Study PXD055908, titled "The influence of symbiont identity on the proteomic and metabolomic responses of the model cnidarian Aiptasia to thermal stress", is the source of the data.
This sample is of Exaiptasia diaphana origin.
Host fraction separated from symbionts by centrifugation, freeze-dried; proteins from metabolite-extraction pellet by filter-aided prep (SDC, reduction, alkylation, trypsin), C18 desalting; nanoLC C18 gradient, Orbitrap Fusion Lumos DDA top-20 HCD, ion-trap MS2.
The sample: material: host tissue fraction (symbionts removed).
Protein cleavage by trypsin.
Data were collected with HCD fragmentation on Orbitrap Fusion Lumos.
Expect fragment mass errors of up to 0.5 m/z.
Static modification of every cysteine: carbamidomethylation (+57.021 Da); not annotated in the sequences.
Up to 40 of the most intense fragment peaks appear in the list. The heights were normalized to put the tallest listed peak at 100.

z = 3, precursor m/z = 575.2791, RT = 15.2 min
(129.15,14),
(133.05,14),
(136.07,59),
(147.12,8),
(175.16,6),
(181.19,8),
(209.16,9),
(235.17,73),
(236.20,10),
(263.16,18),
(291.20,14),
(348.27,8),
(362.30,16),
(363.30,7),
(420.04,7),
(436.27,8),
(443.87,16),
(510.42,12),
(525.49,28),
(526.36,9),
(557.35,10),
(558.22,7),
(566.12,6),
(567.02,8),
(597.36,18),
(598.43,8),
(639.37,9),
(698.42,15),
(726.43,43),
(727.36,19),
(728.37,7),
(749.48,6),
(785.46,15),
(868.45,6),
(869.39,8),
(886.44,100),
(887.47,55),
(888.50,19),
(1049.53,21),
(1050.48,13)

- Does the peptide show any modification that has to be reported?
  No, nothing to report.

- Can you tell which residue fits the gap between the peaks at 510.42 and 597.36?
  The residue mass of serine (S) is 87.03, which matches the gap of 86.94.

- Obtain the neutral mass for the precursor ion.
  The m/z less the proton mass (1.00728), all multiplied by 3, is 1722.815 Da.

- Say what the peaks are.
  175.16 is y1+, 510.42 is y4+, 597.36 is y5+, 698.42 is y6+, 785.46 is y7+, 886.44 is y8+, 443.87 is y8++, 209.16 is b2+, 362.30 is b7++, 420.04 is b8++, 868.45 is y8-H2O+, 869.39 is y8-NH3+, 749.48 is y14-H2O++, 181.19 is a2+, 598.43 is y5+ isotope, 887.47 is y8+ isotope

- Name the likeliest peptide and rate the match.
  1. AHKTGEVDTSTSFTSR [very strong, 99%]

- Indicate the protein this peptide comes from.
  Uncharacterized protein (A0A913X0D8), residues 468 to 483 (shared; other genes: 1).

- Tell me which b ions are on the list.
  b2, b7 and b8.

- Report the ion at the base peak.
  The peak at m/z 886.44 is assigned to y8+, which represents the last 8 residues (TSTSFTSR), charge 1+.